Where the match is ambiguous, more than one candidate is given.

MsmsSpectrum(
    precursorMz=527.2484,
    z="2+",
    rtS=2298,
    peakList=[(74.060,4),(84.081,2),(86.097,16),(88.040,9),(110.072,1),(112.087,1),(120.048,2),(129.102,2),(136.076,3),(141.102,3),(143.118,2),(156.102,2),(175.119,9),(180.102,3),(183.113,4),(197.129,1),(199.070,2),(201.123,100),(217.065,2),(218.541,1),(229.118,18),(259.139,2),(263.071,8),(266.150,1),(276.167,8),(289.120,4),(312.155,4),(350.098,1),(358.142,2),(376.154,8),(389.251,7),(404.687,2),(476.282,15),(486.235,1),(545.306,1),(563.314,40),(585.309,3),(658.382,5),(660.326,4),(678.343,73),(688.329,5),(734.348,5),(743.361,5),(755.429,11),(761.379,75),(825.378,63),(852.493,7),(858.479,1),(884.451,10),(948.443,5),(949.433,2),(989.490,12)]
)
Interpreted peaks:
m/z 201.123: a2
m/z 761.379: y7-CH4SO
m/z 678.343: y6
m/z 825.378: y7
m/z 563.314: y5
m/z 229.118: b2
m/z 86.097: immonium L/I
m/z 476.282: y4
m/z 175.119: y1
m/z 88.040: a1
m/z 376.154: b3
m/z 276.167: y2
m/z 263.071: int M(ox)D
m/z 389.251: y3
m/z 660.326: y6-H2O
m/z 312.155: b3-CH4SO
m/z 74.060: immonium T
m/z 259.139: y2-NH3
m/z 358.142: b3-H2O
m/z 545.306: y5-H2O
m/z 112.087: immonium R-NH3
Match: DIM(ox)DSSLTR
Confidence in the match: almost certain, 99%
Mods: oxidation on M3 | Mass error: +1.3 ppm | Intensity explained: 81% | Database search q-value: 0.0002 | From protein: Farnesyl pyrophosphate synthase (FDPS, P14324) | Protein positions: 170-178

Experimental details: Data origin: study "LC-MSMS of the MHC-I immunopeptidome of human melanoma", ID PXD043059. Taxonomy: Homo sapiens. Sample details: extract: MHC class I immunoprecipitated peptides. No digest: the peptides were measured without adding a protease. Acquired on orbitrap.